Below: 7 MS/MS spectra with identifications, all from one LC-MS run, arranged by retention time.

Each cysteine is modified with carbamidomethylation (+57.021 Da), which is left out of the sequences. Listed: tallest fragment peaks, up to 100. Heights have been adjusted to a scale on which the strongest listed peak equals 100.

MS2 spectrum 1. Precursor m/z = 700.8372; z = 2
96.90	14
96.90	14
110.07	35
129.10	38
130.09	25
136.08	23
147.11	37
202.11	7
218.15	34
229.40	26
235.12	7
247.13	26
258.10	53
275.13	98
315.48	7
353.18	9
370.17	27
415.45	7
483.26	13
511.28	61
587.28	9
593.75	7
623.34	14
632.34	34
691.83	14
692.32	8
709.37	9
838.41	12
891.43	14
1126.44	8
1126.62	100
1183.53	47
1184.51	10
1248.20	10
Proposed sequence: [Gln->pyro-Glu]-QRLAQEEESEAK
Match confidence: 90%
Modifications: cyclisation to pyroglutamate on the N-terminus
Molecular formula: C57H93N17O24
Calculated monoisotopic mass: 1399.6579 Da
Precursor mass error: +1.4 ppm
Stretches of unproven order: Q1-E6, E8-E10
Interpreted peaks:
mz,ion
1183.53,b10
129.10,y1-18
147.11,y1
218.15,y2
130.09,y1-17
691.83,prec-18^2
838.41,b7
709.37,b6
692.32,y6

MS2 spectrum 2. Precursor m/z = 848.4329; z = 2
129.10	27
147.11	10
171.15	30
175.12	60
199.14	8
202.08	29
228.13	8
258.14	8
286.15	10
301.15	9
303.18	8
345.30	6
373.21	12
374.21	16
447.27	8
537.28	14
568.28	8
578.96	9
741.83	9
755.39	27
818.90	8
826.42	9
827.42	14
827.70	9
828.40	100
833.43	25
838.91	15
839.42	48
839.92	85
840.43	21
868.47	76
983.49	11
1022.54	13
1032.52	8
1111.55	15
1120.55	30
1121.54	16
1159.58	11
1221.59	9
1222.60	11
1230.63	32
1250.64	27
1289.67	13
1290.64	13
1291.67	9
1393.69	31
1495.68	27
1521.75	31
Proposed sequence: SNVQRQDIAFAYQR
Match confidence: 99%
Modifications: none
Molecular formula: C73H114N24O23
Calculated monoisotopic mass: 1694.8489 Da
Precursor mass error: +1.4 ppm
Stretches of unproven order: S1-N2, Q4-R5, A9-F10
Interpreted peaks:
mz,ion
828.40,b7
839.92,prec-17^2
868.47,y7
175.12,y1
1230.63,b11
1521.75,b13
1393.69,b12
202.08,b2
755.39,y6
1250.64,y10-17
1111.55,y9
537.28,y4
983.49,y8
1159.58,b10
286.15,y2-17
301.15,b3
303.18,y2
568.28,b5-17

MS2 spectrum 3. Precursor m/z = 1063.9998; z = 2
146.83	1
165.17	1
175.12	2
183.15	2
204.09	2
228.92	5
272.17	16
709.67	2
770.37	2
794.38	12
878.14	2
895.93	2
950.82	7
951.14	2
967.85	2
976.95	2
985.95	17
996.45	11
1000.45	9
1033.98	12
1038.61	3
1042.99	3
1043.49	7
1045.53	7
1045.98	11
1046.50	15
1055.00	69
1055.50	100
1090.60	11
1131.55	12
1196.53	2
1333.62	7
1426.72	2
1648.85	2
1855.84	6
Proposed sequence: EFVRFDSDAENPRYEPR
Match confidence: 90%
Modifications: none
Molecular formula: C93H135N27O31
Calculated monoisotopic mass: 2125.9817 Da
Precursor mass error: +1.6 ppm
Stretches of unproven order: E1-D6, S7-D8, A9-E10, N11-E15
Interpreted peaks:
mz,ion
1055.50,prec-17^2
1055.00,prec-18^2
272.17,y2
1131.55,y9
794.38,b6
996.45,b8
1333.62,y11
1043.49,y8-17
1855.84,b15
1196.53,b10
976.95,b16^2
175.12,y1

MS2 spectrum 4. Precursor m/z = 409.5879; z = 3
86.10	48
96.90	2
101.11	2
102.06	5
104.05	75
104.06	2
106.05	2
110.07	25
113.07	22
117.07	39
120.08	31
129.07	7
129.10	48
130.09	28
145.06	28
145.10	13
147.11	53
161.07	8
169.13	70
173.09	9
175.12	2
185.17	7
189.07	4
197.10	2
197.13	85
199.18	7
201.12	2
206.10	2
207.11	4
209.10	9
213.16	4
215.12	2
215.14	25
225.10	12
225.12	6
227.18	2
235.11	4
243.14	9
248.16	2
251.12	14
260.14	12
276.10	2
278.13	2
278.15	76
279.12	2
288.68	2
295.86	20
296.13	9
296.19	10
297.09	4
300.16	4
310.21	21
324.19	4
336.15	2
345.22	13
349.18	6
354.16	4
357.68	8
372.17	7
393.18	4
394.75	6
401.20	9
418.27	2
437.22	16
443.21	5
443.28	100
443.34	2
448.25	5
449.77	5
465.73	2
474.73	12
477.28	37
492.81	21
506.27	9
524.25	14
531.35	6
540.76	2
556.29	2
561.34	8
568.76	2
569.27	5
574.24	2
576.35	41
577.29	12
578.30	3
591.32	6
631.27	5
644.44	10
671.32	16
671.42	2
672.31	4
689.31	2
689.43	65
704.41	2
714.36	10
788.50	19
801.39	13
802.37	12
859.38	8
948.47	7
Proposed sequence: EIVPVLVSSRK
Match confidence: 99%
Modifications: none
Molecular formula: C55H99N15O16
Calculated monoisotopic mass: 1225.7394 Da
Precursor mass error: +2.0 ppm
Stretches of unproven order: E1-I2, S8-R10
Interpreted peaks:
mz,ion
443.28,y8^2
689.43,y6
147.11,y1
86.10,immonium L/I
129.10,y1-18
576.35,y5
477.28,y4
130.09,y1-17
215.14,a2
310.21,int IVP
492.81,y9^2
295.86,y8^3
788.50,y7
345.22,y6^2
243.14,b2
225.12,b2-18
394.75,y7^2
102.06,a1
324.19,b3-18
101.11,immonium K
671.42,y6-18
288.68,y5^2
Likely interfering peptide: SGMFSHALDMK/3 at m/z 408.52, with b2 145.06, b3 276.10, y2 278.15, y3 393.18, y4 506.27, y6 714.36, y7 801.39, y8 948.47

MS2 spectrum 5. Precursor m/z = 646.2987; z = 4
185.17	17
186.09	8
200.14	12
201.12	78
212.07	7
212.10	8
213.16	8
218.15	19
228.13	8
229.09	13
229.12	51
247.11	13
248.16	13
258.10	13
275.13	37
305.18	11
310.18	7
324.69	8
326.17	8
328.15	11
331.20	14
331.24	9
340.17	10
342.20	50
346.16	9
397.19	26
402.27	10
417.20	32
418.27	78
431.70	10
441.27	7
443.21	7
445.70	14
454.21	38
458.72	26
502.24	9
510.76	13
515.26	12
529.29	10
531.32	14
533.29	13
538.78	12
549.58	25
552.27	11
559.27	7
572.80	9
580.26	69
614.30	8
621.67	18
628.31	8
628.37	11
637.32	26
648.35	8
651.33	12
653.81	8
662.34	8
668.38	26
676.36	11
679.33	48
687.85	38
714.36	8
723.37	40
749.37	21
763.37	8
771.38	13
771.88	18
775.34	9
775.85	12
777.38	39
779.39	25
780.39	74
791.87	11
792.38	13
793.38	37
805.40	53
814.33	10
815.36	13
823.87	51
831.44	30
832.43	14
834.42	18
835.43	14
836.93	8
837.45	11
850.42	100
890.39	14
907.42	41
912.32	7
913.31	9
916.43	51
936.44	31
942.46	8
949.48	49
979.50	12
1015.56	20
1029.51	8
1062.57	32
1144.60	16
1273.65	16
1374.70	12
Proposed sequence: LRCVFEMPNENDKLNDM[Oxidation]EPSK
Match confidence: 90%
Modifications: oxidation on M17
Molecular formula: C107H172N30O38S3
Calculated monoisotopic mass: 2581.1611 Da
Precursor mass error: +1.8 ppm
Stretches of unproven order: L1-V4, N9-E10, N11-E18, P19-K21
Interpreted peaks:
mz,ion
805.40,b6
823.87,y14^2
936.44,b7
549.58,y14^3
331.20,y3
815.36,y14-17^2
775.85,y13^2 13C
791.87,y14-64^2
676.36,b5
529.29,b4
775.34,y13^2
653.81,y11^2
443.21,y4-17
Likely interfering peptide: DILVTSEDGITK/2 at m/z 645.84, with b2 229.12, y2 248.16, b3 342.20, y4 418.27, b4 441.27, y5 533.29, y6 662.34, y7 749.37, y8 850.42, y9 949.48, y10 1062.57

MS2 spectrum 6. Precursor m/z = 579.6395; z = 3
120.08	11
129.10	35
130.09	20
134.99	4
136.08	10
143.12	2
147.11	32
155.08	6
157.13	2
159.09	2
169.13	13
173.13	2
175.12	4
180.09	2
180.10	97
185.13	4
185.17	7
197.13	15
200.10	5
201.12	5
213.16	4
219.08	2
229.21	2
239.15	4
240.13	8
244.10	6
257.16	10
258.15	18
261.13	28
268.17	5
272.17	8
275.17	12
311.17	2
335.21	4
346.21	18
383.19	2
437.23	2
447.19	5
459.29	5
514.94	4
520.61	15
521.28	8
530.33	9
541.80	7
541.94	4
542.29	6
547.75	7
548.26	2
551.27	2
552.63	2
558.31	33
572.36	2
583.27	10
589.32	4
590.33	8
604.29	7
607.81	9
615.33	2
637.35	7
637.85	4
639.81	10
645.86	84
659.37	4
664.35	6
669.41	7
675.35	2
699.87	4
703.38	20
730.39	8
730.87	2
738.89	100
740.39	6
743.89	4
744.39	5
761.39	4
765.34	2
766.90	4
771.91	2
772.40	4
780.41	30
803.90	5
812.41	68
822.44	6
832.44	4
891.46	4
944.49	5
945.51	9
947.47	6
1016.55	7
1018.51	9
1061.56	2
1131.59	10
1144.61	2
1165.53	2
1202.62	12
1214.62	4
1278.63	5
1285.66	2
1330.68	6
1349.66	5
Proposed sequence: IM[Oxidation]ADIRAQYEALAQK
Match confidence: 99%
Modifications: oxidation on M2
Molecular formula: C75H125N21O24S
Calculated monoisotopic mass: 1735.8927 Da
Precursor mass error: +2.3 ppm
Stretches of unproven order: R6-Q8
Interpreted peaks:
mz,ion
738.89,y13^2
645.86,y11^2
812.41,y14^2
129.10,y1-18
558.31,prec-64^3
147.11,y1
780.41,y14-64^2
261.13,b2
130.09,y1-17
703.38,y12^2
258.15,y2-17
346.21,y3
197.13,b2-64
275.17,y2
136.08,immonium Y
257.16,y2-18
639.81,b11^2
530.33,y5
730.39,y13-17^2
637.35,y11-17^2
604.29,b10^2
822.44,y7
1278.63,b11
803.90,y14-17^2
459.29,y4
200.10,int AQ
268.17,b3-64
447.19,b4
659.37,y6
589.32,y10^2
541.94,y14^3
185.13,int AL
1214.62,b11-64
157.13,int AL-28
383.19,b4-64
219.08,int M[Oxidation]A

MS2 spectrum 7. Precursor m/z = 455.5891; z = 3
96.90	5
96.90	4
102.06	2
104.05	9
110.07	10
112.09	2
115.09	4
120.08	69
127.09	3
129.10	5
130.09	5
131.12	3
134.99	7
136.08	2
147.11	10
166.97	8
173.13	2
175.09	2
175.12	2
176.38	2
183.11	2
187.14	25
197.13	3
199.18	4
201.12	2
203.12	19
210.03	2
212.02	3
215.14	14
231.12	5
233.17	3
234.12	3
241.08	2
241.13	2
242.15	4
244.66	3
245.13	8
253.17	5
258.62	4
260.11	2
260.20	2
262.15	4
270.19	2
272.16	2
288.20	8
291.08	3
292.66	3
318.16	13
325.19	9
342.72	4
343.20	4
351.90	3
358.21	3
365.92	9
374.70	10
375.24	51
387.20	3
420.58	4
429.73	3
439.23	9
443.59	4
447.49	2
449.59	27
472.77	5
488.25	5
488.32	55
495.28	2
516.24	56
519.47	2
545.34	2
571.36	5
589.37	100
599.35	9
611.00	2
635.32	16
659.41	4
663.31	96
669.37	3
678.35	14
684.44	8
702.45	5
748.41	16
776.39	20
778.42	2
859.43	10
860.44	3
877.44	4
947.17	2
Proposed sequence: TREEFLTLIRS
Match confidence: 99%
Modifications: none
Molecular formula: C60H101N17O19
Calculated monoisotopic mass: 1363.7460 Da
Precursor mass error: -0.4 ppm
Stretches of unproven order: T1-E3, R10-S11
Interpreted peaks:
mz,ion
589.37,y5
663.31,b5
120.08,immonium F
516.24,b4
488.32,y4
375.24,y3
449.59,prec-18^3
187.14,int LT-28
776.39,b6
635.32,a5
215.14,int LT
859.43,b7-18
439.23,b7^2
684.44,y6-18
245.13,y2-17
702.45,y6
571.36,y5-18
877.44,b7
258.62,b4^2
262.15,y2
342.72,y6-18^2
244.66,y4^2
197.13,int LT-18
358.21,y3-17
387.20,b3
270.19,int IR
241.13,b2-17
112.09,immonium R-17
102.06,immonium E

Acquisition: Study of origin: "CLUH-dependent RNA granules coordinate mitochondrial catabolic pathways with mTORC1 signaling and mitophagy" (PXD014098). The sample comes from Mus musculus. Conditions of this sample: material: primary hepatocytes; genotype: liver-specific Cluh knockout. Enzyme: trypsin. Acquired on Q Exactive with HCD.